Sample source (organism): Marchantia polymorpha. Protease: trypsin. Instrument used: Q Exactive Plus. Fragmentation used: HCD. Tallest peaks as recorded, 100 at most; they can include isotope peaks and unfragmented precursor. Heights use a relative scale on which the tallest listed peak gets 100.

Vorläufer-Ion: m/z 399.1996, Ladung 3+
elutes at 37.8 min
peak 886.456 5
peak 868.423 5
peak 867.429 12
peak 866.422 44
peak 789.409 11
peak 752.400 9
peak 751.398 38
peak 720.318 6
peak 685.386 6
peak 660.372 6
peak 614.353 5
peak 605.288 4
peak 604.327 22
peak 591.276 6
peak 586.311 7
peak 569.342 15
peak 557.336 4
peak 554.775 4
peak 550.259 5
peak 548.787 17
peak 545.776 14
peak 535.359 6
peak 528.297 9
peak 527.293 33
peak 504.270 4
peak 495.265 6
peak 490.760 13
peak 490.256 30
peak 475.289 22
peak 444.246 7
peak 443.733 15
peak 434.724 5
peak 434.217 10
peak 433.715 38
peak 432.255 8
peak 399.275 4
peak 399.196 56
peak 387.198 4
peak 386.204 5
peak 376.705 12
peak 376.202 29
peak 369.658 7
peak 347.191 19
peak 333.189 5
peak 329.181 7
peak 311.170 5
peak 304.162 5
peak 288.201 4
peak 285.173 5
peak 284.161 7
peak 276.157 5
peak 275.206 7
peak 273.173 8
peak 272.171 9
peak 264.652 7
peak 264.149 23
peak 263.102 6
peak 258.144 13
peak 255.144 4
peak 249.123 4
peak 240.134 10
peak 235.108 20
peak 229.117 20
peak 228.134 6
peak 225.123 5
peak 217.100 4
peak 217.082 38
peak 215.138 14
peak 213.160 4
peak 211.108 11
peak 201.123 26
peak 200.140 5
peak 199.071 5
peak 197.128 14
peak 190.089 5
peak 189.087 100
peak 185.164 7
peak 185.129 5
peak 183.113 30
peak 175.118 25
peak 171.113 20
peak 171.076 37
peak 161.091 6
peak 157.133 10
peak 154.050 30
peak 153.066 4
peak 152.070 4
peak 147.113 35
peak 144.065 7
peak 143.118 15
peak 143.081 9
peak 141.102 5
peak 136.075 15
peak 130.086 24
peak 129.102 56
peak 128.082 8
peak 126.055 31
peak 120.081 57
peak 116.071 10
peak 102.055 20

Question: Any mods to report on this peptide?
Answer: No, nothing to report.

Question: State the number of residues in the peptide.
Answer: Peptide length = 10 residues.

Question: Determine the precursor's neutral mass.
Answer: Computed: 1194.577 Da. Method: (m/z − 1.00728) × 3.

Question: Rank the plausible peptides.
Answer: SELDFEKAEK
Conf.: 99%

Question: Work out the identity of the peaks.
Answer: 102.055 imm(E), 120.081 imm(F), 129.102 y1-18, 130.086 y1-17, 147.113 y1, 189.087 a2, 190.089 a2 13C, 199.071 b2-18, 200.140 int. KA, 201.123 int. LD-28, 217.082 b2, 229.117 int. LD, 235.108 int. DF-28, 258.144 y2-18, 263.102 int. DF, 276.157 y2, 329.181 y3-18, 347.191 y3, 376.202 y6(2+), 376.705 y6(2+) 13C, 399.196 precursor(3+), 433.715 y7(2+), 434.217 y7(2+) 13C, 475.289 y4, 490.256 y8(2+), 490.760 y8(2+) 13C, 545.776 y9-18(2+), 554.775 y9(2+), 586.311 y5-18, 604.327 y5, 751.398 y6, 752.400 y6 13C, 866.422 y7, 867.429 y7 13C

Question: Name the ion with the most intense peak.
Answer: m/z 189.087 is identified as a2, representing the first 2 residues (SE), charge 1+, minus CO.